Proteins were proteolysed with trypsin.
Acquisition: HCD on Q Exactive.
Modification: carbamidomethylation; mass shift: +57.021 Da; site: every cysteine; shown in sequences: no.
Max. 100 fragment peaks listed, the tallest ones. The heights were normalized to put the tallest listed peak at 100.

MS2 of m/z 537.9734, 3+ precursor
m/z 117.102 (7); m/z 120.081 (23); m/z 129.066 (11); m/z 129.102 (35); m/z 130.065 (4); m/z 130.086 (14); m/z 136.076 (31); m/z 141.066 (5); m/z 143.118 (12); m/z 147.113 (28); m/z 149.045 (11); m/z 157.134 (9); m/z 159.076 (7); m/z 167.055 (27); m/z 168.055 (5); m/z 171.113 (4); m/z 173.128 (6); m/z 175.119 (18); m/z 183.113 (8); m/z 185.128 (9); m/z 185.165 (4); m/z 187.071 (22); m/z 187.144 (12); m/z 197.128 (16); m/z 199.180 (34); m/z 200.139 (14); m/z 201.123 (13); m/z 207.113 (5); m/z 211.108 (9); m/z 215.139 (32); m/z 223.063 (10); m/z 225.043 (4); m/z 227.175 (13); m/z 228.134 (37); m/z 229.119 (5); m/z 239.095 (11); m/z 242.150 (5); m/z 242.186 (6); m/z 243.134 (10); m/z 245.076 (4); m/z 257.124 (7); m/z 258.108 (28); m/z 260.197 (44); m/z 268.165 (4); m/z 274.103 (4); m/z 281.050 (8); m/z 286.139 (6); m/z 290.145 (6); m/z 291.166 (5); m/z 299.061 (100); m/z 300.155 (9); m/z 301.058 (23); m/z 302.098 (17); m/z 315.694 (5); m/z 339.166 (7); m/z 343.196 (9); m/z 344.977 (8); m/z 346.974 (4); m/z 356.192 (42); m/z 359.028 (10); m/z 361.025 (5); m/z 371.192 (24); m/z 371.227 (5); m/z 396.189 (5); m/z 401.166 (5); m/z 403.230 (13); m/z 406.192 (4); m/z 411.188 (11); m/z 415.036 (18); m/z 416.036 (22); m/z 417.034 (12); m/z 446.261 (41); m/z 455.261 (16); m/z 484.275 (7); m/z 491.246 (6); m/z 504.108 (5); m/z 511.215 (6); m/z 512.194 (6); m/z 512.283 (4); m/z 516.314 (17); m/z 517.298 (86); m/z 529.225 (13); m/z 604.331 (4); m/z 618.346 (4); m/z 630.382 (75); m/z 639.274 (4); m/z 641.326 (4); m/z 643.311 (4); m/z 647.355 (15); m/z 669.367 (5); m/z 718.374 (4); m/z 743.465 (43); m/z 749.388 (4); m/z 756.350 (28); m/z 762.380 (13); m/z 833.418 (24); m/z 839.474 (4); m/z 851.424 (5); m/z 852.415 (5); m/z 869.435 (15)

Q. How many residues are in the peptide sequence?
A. 15 residues.

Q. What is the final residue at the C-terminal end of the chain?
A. The residue is lysine (K).

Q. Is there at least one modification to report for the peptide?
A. No, nothing to report.

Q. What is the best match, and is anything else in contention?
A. VQQVGEDILIAGELK
Certainty: 0.99

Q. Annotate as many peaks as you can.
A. 517.30 y(5) | 630.38 y(6) | 260.20 y(2) | 743.47 y(7) | 356.19 b(3) | 446.26 y(4) | 228.13 b(2) | 129.10 y(1)-H2O | 258.11 int AGE | 147.11 y(1) | 756.35 b(7) | 371.19 int IAGE | 302.10 int GED | 455.26 b(4) | 869.44 b(8) | 130.09 y(1)-NH3 | 200.14 a(2) | 211.11 b(2)-NH3 | 300.16 int GEL | 339.17 b(3)-NH3 | 242.19 y(2)-H2O | 286.14 int VGE | 371.23 y(3)-H2O | 851.42 b(8)-H2O | 315.69 y(6) 2+ | 242.15 int IAG | 852.42 b(8)-NH3 | 401.17 int VGED | 512.28 b(5) | 641.33 b(6)

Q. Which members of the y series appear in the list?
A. y1, y2, y4, y5, y6 and y7.

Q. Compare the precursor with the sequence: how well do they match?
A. Calculated m/z 537.9699 implies an error of +6.5 ppm.